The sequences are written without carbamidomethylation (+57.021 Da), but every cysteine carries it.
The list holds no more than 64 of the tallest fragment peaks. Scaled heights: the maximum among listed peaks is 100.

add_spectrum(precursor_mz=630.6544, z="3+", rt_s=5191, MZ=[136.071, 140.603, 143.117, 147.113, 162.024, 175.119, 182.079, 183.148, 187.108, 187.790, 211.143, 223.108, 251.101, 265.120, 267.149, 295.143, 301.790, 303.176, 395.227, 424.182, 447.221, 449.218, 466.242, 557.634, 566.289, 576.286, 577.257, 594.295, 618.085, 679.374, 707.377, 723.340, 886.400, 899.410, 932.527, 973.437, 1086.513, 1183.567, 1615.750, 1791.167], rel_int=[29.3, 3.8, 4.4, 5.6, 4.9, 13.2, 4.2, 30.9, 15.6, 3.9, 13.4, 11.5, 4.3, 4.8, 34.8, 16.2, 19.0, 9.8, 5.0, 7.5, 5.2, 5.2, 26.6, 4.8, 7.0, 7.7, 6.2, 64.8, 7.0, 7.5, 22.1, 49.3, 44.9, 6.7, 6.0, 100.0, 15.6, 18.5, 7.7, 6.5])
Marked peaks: 175.119 y1, 303.176 y2, 466.242 y3, 723.340 y5, 886.400 y6, 973.437 y7, 1086.513 y8, 1183.567 y9, 295.143 b2, 424.182 b3, 594.295 b5, 707.377 b6, 449.218 y3-17, 576.286 b5-18, 267.149 a2, 183.148 int. LP-28, 211.143 int. LP, 223.108 int. SY-28, 251.101 int. SY, 447.221 int. FEIG
Top candidate: FFEIGLPLSYEQYQR (0.99)
Bonds covered: 11 of 14
Observed mass: 1888.941 Da

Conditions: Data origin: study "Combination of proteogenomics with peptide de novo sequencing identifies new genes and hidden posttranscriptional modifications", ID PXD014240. The sample was sourced from Sordaria macrospora. Experimental condition: strain: R19027 (wild type); genotype: wild type; genome: PRJNA391581; material: mycelium; time: 7 days; medium: BMM liquid medium; method: trypsin digestion, pH 8. Digestion of the proteins employed trypsin.